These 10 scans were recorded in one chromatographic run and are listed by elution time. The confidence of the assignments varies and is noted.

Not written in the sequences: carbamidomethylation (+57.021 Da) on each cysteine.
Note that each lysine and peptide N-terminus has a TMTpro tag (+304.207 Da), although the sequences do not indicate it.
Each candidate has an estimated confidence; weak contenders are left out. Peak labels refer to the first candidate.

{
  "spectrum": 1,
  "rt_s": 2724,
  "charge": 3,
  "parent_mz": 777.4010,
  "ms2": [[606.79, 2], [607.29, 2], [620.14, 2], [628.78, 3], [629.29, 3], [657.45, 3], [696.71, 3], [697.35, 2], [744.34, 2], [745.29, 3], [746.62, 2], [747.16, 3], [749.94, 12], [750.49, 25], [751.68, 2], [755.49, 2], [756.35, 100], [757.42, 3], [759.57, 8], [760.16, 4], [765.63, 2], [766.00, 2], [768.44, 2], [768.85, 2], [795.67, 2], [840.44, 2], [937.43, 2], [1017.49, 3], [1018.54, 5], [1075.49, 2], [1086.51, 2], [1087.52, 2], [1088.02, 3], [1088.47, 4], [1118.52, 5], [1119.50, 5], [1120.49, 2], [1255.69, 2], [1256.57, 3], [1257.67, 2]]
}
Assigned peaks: y6 (745.29), y9 (1017.49), y10 (1118.52), y11 (1255.69), b6 (937.43), y5-NH3 (629.29), y10+i (1119.50)
Best hit: M[Oxidation]AELTAHHTGQSVEQITR as its M+1 isotope
Est. probability: 0.70
Alternative assignments: none found

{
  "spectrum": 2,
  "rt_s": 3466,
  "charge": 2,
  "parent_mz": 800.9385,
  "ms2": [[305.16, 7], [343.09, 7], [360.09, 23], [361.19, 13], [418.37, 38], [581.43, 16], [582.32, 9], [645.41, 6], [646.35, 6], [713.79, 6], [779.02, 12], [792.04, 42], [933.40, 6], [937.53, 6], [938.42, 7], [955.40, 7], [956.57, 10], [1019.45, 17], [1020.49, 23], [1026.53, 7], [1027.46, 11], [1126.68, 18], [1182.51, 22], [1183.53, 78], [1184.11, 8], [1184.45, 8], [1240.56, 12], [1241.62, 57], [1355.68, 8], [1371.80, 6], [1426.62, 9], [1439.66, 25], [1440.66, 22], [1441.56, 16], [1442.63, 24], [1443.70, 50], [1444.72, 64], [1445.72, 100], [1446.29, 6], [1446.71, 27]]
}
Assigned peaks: y3 (360.09), y6 (645.41), y10 (1019.45), y11 (1182.51), b1 (418.37), b2 (581.43), b6 (955.40), b7 (1026.53), b9 (1240.56), y3-NH3 (343.09), b6-H2O (937.53), b6-NH3 (938.42)
Best hit: LYSSTVAVDNAR as its M+1 isotope
Est. probability: 0.80
Alternative assignments: none found

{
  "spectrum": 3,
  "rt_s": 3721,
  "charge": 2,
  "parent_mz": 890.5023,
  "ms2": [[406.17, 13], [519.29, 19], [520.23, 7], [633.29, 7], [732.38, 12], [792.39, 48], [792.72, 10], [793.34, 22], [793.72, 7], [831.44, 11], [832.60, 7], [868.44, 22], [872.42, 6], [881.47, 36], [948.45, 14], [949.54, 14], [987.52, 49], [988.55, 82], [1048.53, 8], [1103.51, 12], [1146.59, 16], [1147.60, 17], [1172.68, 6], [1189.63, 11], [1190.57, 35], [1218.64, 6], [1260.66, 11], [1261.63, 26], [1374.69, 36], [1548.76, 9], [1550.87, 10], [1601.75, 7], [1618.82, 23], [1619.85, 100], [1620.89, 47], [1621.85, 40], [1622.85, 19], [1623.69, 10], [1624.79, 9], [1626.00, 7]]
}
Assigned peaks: y7 (633.29), y8 (732.38), y11 (987.52), y13 (1189.63), y14 (1260.66), b1 (406.17), b2 (519.29), b5 (792.39), b7 (948.45), b9 (1146.59), y13-NH3 (1172.68), y9 or b6-H2O (831.44), b2+i (520.23)
Best hit: TLASDGVVVATGASAR as its M+1 isotope
Est. probability: 0.90
Alternative assignments: none found
Bond coverage: 7 of 15 | Order not fixed by the main ion series: S4-D5, G6-V7, A10-R16

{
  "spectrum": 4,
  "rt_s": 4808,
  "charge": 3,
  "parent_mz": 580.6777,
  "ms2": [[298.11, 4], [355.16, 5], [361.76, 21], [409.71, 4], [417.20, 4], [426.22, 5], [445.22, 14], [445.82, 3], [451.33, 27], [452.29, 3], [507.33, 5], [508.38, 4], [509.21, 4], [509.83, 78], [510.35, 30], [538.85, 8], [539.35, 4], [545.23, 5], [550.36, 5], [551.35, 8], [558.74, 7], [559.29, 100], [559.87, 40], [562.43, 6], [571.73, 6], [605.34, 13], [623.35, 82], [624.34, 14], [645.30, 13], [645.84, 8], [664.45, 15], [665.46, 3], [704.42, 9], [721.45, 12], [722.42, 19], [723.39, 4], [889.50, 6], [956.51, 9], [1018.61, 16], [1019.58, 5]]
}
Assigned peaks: y1 (451.33), y3 (623.35), y4 (722.42), y5(2+) (426.22), y8(2+) (538.85), b2 (551.35), b3 (664.45), b4 (721.45), b5(2+) (409.71), b6 (889.50), b6(2+) (445.22), b7 (1018.61), b7(2+) (509.83), b8(2+) (559.29), b10(2+) (645.84), y3-H2O (605.34), y4-H2O (704.42), y5-H2O(2+) (417.20), b8-H2O(2+) (550.36), y3+i (624.34), b3+i (665.46), y4+i (723.39)
Best hit: FVLGPAEVN[Deamidated]GK
Est. probability: 0.98
Alternative assignments: none found
Bond coverage: 8 of 10 | Order not fixed by the main ion series: F1-V2, N9-G10

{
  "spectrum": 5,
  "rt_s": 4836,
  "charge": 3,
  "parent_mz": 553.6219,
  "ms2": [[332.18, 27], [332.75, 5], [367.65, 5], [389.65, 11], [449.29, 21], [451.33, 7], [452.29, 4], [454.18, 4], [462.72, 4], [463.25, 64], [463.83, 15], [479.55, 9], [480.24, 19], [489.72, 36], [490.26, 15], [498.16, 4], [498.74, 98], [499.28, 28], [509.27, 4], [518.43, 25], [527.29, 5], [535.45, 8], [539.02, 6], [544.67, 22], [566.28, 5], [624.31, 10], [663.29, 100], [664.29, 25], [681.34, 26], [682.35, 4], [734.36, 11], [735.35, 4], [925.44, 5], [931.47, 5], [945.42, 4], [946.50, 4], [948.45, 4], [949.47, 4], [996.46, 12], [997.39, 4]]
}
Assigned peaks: y4 (566.28), y5 (663.29), y5(2+) (332.18), y6 (734.36), y6(2+) (367.65), y8(2+) (489.72), y9(2+) (518.43), b3 (624.31), b4 (681.34), b5(2+) (389.65), b6 (925.44), b6(2+) (463.25), b7 (996.46), b7(2+) (498.74), y9-H2O(2+) (509.27), b6-H2O(2+) (454.18), a2 (449.29), b4+i (682.35), y6+i (735.35), b7+i (997.39)
Best hit: N[Deamidated]GFGPFAPEVYR
Est. probability: 0.45
Alternative assignments: none found

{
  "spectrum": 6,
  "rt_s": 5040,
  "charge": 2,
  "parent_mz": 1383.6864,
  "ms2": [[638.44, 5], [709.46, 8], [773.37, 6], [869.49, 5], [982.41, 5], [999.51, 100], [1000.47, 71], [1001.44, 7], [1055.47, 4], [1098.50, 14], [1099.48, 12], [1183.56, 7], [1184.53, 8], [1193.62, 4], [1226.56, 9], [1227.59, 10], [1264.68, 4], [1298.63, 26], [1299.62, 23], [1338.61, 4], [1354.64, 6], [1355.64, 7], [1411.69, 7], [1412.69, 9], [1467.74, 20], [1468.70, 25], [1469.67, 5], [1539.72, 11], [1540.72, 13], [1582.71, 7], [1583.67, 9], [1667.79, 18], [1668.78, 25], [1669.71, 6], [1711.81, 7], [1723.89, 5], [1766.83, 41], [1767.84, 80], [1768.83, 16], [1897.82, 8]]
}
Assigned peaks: y7 (773.37), y9 (999.51), y10 (1098.50), y11 (1226.56), y12 (1354.64), y13 (1467.74), y14 (1582.71), b3 (638.44), b4 (709.46), b5 (869.49), b6 (1055.47), b7 (1183.56), b8 (1298.63), b9 (1411.69), b10 (1539.72), b11 (1667.79), b12 (1766.83), y9-NH3 (982.41), y9+i (1000.47), y10+i (1099.48), b8+i (1299.62), b10+i (1540.72), y14+i (1583.67)
Best hit: FSVACWQDLQQVPEQAGENVR as its M+1 isotope
Est. probability: 0.90
Alternative assignments: none found
Bond coverage: 11 of 20 | Order not fixed by the main ion series: F1-V3, P13-E14, Q15-R21

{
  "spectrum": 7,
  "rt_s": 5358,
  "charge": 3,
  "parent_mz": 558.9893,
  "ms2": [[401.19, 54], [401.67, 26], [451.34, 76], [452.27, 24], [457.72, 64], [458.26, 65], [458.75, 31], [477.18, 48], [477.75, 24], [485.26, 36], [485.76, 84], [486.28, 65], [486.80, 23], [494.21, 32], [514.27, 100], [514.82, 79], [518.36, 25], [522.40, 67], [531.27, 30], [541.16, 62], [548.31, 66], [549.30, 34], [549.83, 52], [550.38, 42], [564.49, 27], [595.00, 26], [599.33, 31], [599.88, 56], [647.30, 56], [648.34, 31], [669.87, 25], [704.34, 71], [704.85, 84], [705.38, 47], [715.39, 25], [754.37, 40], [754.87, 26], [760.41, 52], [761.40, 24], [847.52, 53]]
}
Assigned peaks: y4 (477.18), y5 (548.31), y6 (647.30), y7 (760.41), y9(2+) (485.76), b3 (518.36), b4 (704.34), b6(2+) (458.26), b7(2+) (514.27), b9(2+) (599.33), b11(2+) (715.39), y5-NH3 (531.27), y6+i (648.34), y7+i (761.40)
Best hit: AAAWPILVACAAR as its M+1 isotope
Est. probability: 0.99
Alternative assignments: none found
Bond coverage: 7 of 12 | Order not fixed by the main ion series: A1-A3, P5-I6, C10-A11, A12-R13

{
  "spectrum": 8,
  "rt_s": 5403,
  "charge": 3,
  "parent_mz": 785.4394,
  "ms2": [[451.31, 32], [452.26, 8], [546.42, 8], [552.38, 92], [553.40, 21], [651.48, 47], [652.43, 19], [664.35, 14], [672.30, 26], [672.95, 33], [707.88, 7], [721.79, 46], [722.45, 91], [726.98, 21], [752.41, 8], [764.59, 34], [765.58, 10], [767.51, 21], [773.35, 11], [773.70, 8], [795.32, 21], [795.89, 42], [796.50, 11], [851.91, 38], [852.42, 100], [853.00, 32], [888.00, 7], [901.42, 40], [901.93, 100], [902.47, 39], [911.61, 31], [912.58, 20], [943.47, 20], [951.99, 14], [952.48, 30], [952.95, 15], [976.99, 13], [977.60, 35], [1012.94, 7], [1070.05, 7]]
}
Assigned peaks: y1 (451.31), y2 (552.38), y3 (651.48), y4 (764.59), y5 (911.61), b3 (546.42), b10(2+) (672.30), b11(2+) (721.79), b12(2+) (795.89), b13(2+) (852.42), b14(2+) (901.93), b15(2+) (952.48), a5 (752.41), b15-H2O(2+) or b15-NH3(2+) (943.47), y1+i (452.26), y2+i (553.40), y3+i (652.43), y4+i (765.58), y5+i (912.58)
Best hit: GLAPHFDADDVFLVTK as its M+1 isotope
Est. probability: 0.90
Alternative assignments: none found
Bond coverage: 7 of 15 | Order not fixed by the main ion series: G1-A3, P4-D10

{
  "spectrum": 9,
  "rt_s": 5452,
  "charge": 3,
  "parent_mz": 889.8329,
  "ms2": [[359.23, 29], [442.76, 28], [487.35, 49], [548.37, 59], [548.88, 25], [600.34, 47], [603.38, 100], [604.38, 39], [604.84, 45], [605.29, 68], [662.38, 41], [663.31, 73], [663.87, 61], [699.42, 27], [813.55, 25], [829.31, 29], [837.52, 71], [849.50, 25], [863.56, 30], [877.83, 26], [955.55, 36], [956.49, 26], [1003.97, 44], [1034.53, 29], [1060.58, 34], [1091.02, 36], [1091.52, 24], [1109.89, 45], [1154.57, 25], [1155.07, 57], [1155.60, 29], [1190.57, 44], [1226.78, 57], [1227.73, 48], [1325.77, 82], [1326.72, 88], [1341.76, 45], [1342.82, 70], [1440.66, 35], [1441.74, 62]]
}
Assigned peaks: y3 (359.23), y5 (487.35), y6 (600.34), y7 (699.42), y13 (1325.77), y13(2+) (663.31), y14 (1440.66), b3 (603.38), b5 (813.55), b6(2+) (442.76), b7 (955.55), b10 (1226.78), b11 (1341.76), b18(2+) (1034.53), b19(2+) (1091.02), b21(2+) (1155.07), b22(2+) (1190.57), b3+i (604.38), b7+i (956.49), b10+i (1227.73)
Best hit: NLAPLAAGTLDPTNQGEVLGAALR as its M+1 isotope
Est. probability: 0.85
Alternative assignments: none found
Bond coverage: 11 of 23 | Order not fixed by the main ion series: N1-A3, P4-L5, G8-L10, P12-E17, G20-A21, L23-R24

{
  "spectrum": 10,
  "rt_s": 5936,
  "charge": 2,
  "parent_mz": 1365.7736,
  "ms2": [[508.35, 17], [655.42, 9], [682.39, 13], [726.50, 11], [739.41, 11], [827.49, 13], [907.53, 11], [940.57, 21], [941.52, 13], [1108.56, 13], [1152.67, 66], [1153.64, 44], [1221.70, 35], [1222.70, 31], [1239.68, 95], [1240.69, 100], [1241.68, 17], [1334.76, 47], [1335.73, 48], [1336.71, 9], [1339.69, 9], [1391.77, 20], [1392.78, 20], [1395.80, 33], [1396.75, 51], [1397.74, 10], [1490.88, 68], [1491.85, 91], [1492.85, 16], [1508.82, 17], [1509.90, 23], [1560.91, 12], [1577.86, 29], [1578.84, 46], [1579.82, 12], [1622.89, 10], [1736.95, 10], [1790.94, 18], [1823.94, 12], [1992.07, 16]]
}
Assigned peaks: y2 (508.35), y3 (655.42), y4 (726.50), y5 (827.49), y6 (940.57), y8 (1152.67), y9 (1239.68), y11 (1395.80), y12 (1508.82), b3 (682.39), b4 (739.41), b6 (907.53), b8 (1108.56), b9 (1221.70), b10 (1334.76), b11 (1391.77), b12 (1490.88), b13 (1577.86), y12-NH3 (1491.85), b13-NH3 (1560.91), y6+i (941.52), y8+i (1153.64), b9+i (1222.70), b10+i (1335.73), b11+i (1392.78), y12-NH3+i (1492.85)
Best hit: LTYGPASNLLGVSPDLTAFGK as its M+1 isotope
Est. probability: 0.95
Alternative assignments: none found
Bond coverage: 14 of 20 | Order not fixed by the main ion series: L1-Y3, P5-A6, S7-N8, P14-D15, G20-K21

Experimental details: Biological source: Streptomyces formicae. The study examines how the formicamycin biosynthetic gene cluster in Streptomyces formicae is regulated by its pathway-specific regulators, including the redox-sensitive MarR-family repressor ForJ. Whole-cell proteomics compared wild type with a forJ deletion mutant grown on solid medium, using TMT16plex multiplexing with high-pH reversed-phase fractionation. Recorded for this sample: material: whole-cell biomass; medium: SFM agar; time: 5 days growth. Protease for the digest: trypsin. The instrument was Orbitrap Eclipse, and the fragmentation method was CID. Fragment masses are of low resolution, good to about 0.5 m/z.